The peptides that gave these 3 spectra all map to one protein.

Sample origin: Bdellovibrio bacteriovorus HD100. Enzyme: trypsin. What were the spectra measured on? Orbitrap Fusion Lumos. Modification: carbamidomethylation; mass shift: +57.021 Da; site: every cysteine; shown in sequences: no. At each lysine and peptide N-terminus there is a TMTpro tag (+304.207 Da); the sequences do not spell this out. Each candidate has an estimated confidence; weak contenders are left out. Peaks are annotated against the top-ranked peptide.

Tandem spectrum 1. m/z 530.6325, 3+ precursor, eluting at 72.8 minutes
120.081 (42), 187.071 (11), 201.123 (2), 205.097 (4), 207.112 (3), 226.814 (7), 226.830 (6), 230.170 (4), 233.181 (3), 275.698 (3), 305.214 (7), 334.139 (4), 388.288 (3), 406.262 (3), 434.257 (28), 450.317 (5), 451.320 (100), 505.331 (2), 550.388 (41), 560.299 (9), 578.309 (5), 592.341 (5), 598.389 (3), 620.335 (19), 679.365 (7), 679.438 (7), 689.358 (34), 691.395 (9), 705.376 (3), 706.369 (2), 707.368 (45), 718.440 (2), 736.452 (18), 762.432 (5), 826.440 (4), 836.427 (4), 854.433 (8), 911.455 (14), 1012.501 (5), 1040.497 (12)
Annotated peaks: 451.320 -> y1 | 550.388 -> y2 | 275.698 -> y2++ | 736.452 -> y4 | 434.257 -> b1 | 620.335 -> b2 | 707.368 -> b3 | 854.433 -> b4 | 911.455 -> b5 | 1040.497 -> b6 | 718.440 -> y4-H2O | 689.358 -> b3-H2O | 836.427 -> b4-H2O | 406.262 -> a1 | 592.341 -> a2 | 826.440 -> a4 | 1012.501 -> a6 | 187.071 -> int(GE) | 205.097 -> int(FG) | 334.139 -> int(FGE) | 120.081 -> F immonium | 305.214 -> cleaved tag
Leading candidate: EWSFGEVK
Certainty: very strong
Next best: -

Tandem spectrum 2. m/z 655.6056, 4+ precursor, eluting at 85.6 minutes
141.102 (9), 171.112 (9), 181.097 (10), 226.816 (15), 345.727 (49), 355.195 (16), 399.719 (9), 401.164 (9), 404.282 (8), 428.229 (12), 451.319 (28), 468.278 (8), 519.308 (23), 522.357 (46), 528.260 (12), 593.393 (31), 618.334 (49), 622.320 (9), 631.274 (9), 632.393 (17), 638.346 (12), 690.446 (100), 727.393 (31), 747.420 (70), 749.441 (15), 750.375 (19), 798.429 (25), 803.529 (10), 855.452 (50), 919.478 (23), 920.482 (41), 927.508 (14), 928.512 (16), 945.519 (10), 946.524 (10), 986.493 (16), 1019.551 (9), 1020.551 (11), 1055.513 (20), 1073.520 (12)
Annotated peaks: 451.319 -> y1 | 522.357 -> y2 | 593.393 -> y3 | 690.446 -> y4 | 345.727 -> y4++ | 803.529 -> y5 | 468.278 -> b1 | 727.393 -> b4 | 798.429 -> b5 | 855.452 -> b6 | 986.493 -> b7 | 1073.520 -> b8 | 638.346 -> b3-H2O | 1055.513 -> b8-H2O | 171.112 -> int(IG) | 401.164 -> int(GIDD)
Leading candidate: YSTAAGMSIGIDDMVIPAAK
Certainty: very strong
Next best: -
Looks chimeric with: VDIDPTVGLMPFQAR (3+, m/z 655.03): 519.308 -> b2 | 618.334 -> y5 | 632.393 -> b3 | 747.420 -> b4 | 919.478 -> y8 | 945.519 -> b6

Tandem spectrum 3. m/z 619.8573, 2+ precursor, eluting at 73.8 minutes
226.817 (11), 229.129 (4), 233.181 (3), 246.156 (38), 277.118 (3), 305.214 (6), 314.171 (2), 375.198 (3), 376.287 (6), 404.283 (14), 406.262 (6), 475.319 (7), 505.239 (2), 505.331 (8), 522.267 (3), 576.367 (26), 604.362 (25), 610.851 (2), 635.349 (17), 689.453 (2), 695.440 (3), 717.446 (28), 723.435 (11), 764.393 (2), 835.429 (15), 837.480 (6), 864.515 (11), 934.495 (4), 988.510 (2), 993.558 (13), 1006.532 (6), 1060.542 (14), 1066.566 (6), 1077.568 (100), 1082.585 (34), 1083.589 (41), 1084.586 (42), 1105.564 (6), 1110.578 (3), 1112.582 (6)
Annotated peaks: 246.156 -> y2 | 375.198 -> y3 | 522.267 -> y4 | 635.349 -> y5 | 764.393 -> y6 | 835.429 -> y7 | 404.283 -> b1 | 475.319 -> b2 | 604.362 -> b3 | 717.446 -> b4 | 864.515 -> b5 | 993.558 -> b6 | 229.129 -> y2-NH3 | 505.239 -> y4-NH3 | 376.287 -> a1 | 576.367 -> a3 | 689.453 -> a4 | 610.851 -> parent-H2O++ | 314.171 -> int(AEL) | 305.214 -> cleaved tag
Leading candidate: VAELFEAR
Certainty: very strong
Next best: -

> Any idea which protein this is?
DNA-directed RNA polymerase subunit beta' (rpoC, Q6MJ10).

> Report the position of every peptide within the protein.
EWSFGEVK (32-39), YSTAAGMSIGIDDMVIPAAK (618-637), VAELFEAR (1122-1129).

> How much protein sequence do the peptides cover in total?
Together they cover 36 out of 1375 residues (3%).